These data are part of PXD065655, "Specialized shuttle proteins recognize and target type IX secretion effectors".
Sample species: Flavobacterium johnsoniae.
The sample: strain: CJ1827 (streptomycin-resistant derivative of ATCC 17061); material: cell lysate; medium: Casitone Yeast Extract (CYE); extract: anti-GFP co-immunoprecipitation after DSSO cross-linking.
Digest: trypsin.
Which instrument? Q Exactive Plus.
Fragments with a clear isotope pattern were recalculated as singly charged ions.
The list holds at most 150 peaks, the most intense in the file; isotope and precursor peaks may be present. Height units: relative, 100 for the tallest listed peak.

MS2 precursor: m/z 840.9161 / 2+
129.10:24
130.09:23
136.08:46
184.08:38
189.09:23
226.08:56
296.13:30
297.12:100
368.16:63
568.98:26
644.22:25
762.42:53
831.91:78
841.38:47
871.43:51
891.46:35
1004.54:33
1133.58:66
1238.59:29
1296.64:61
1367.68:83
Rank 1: QNAAYELEFNSGPIK (prob. 0.90)
Formula: C75H113N19O25
Calculated monoisotopic mass: 1679.8155 Da
Mass error: +1.3 ppm
Backbone bonds with an ion: 6 of 14
Protein: VCBS repeat-containing protein (SAMN05444388_10894, A0A1M5RC92)
Taxon: Flavobacterium johnsoniae
Labelled peaks: 129.10 = y1-18; 130.09 = y1-17; 136.08 = Imm-Y; 226.08 = b2-17; 296.13 = b3-18; 297.12 = b3-17; 368.16 = b4-17; 762.42 = y7; 831.91 = parent-18^2; 891.46 = y8; 1004.54 = y9; 1133.58 = y10; 1296.64 = y11; 1367.68 = y12